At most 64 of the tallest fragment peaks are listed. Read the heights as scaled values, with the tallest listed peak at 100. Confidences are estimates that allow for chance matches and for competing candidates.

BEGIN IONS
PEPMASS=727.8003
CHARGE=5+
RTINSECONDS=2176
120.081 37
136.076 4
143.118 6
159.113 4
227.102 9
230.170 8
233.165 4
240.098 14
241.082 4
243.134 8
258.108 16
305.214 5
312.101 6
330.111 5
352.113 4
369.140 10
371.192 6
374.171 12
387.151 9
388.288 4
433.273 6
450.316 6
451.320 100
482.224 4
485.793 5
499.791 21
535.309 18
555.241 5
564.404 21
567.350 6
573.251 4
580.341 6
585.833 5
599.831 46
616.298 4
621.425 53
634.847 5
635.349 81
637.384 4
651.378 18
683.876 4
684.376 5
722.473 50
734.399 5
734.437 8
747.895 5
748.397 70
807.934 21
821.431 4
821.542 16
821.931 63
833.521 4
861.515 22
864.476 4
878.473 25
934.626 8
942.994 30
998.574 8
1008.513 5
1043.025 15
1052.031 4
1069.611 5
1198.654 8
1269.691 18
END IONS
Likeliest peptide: [+304.2071]-QFAPIHAEAPEFIEMSVEQEILVTGIK[+304.2071] 99%
Elemental formula: C154[13C]14H266N34[15N]4O48S; Explained intensity: 86%; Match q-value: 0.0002; Protein match: ATP synthase F(1) complex catalytic subunit beta, mitochondrial (Atp5f1b, P56480); Protein positions: 162-188; Species: Mus musculus
Peak assignments: 120.081 F immonium, 227.102 PE internal, 240.098 EQ-18 internal, 243.134 IE internal, 258.108 EQ internal, 305.214 intact tag, 369.140 EQE-18 internal, 371.192 QEI internal, 374.171 PEF internal, 387.151 EQE internal, 433.273 b1, 451.320 y1, 499.791 b6^2+, 535.309 b7^2+, 564.404 y2, 580.341 b2, 599.831 b8^2+, 616.298 PEFIE internal, 621.425 y3, 635.349 b9^2+, 651.378 b3, 683.876 b10^2+, 684.376 b10^2+ isotope, 722.473 y4, 748.397 b11^2+, 821.542 y5, 821.931 b12^2+, 833.521 a5, 861.515 b5, 878.473 b13^2+, 934.626 y6, 942.994 b14^2+, 998.574 b6, 1008.513 b15^2+, 1043.025 b16-18^2+, 1052.031 b16^2+, 1069.611 b7, 1198.654 b8, 1269.691 b9

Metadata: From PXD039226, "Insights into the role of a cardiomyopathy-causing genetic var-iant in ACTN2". The sample derives from Mus musculus. The study asks how the cardiomyopathy-causing Actn2 p.Met228Thr missense variant affects the developing heart, using homozygous mouse embryos, which die before birth. Ventricles from wild-type and homozygous E15.5 embryos (6 per group) were compared by TMT-labelled quantitative proteomics, multiplexed in a single run. Conditions of this sample: strain: C57BL/6J; material: embryonic heart ventricle; time: embryonic day 15.5; multiplexed genotypes: wild type and homozygous Actn2 p.Met228Thr (6 each). The proteins had been digested by trypsin. Mass spectrometer used: Q Exactive HF.